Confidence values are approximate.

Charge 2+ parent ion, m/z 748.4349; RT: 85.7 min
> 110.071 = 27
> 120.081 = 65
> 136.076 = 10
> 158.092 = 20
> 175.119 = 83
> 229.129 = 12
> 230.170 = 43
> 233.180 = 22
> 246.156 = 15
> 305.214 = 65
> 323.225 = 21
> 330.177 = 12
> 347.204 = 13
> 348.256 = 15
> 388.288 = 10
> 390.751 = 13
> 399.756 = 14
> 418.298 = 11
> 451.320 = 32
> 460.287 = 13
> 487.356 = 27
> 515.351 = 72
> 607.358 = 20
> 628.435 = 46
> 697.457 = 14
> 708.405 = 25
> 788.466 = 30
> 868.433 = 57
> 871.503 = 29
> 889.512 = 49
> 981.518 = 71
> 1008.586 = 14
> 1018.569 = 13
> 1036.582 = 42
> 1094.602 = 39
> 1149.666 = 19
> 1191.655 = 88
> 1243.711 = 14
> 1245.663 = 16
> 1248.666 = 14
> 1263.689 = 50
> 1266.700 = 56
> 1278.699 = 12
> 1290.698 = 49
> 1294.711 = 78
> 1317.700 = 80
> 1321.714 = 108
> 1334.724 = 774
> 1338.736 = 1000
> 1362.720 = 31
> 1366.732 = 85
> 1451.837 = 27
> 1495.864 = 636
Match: [TMTpro]-PILC[Carbamidomethyl]TFLTAR - 99%
Molecular formula: C62[13C]7H115N15[15N]2O17S; Precursor error: -0.0 ppm; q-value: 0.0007; Species: Rattus norvegicus; Order not shown by the fragments: none
Fragment ions:
| m/z | ion |
|---|---|
| 120.081 | imm(F) |
| 158.092 | y1-NH3 |
| 175.119 | y1 |
| 229.129 | y2-NH3 |
| 246.156 | y2 |
| 305.214 | tag ion |
| 330.177 | y3-NH3 |
| 347.204 | y3 |
| 460.287 | y4 |
| 487.356 | a2 |
| 515.351 | b2 |
| 607.358 | y5 |
| 628.435 | b3 |
| 708.405 | y6 |
| 788.466 | b4 |
| 868.433 | y7 |
| 871.503 | b5-H2O |
| 889.512 | b5 |
| 981.518 | y8 |
| 1008.586 | a6 |
| 1018.569 | b6-H2O |
| 1036.582 | b6 |
| 1094.602 | y9 |
| 1149.666 | b7 |
| 1495.864 | prec |

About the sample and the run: Species sampled: Rattus norvegicus. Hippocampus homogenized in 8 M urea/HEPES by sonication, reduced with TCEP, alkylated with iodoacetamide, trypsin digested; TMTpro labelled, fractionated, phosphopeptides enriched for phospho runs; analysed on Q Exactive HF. Recorded for this sample: material: hippocampus; time: aged (70 weeks old at start); tmt mix: ethanol gavage and water gavage rats; fraction: 17. Digestion protease: trypsin. Data acquired on Q Exactive HF.